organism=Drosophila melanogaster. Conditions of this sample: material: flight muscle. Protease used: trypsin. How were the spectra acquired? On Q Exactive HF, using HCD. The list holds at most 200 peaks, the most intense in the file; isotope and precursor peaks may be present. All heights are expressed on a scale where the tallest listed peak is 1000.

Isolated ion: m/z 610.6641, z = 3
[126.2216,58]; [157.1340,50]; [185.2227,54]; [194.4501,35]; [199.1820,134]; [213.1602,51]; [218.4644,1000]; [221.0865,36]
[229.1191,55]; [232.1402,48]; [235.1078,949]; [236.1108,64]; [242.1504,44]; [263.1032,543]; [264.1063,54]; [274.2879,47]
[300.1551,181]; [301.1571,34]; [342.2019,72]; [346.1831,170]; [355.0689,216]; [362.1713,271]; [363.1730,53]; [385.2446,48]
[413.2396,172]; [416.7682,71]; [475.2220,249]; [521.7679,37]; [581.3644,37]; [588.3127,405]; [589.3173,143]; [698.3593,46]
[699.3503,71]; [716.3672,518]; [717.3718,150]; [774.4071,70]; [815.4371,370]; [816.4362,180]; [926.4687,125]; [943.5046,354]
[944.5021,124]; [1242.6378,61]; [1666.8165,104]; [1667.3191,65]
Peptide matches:
1. DFVLLDAIQVQLENGR [confident]
Modified residues: none | Calculated monoisotopic mass: 1828.9683 Da | Mass error: +1.2 ppm | Intensity explained: 74% | Bonds covered: 11 of 15 | Order taken from the database: D1-F2, D6-A7, G15-R16
Peak annotations: 235.1078 is a2; 263.1032 is b2; 716.3672 is y6; 588.3127 is y5; 815.4371 is y7; 943.5046 is y8; 362.1713 is b3; 475.2220 is y4; 300.1551 is int(LDA); 816.4362 is y7 13C; 413.2396 is int(LLDA); 346.1831 is y3; 717.3718 is y6 13C; 589.3173 is y5 13C; 926.4687 is y8-NH3; 944.5021 is y8 13C; 342.2019 is int(LLD); 699.3503 is y6-NH3; 774.4071 is b7; 236.1108 is a2 13C; 1242.6378 is y11; 229.1191 is int(LD); 264.1063 is b2 13C; 363.1730 is b3 13C; 213.1602 is int(VL); 232.1402 is y2; 698.3593 is y6-H2O; 242.1504 is int(IQ); 301.1571 is int(LDA) 13C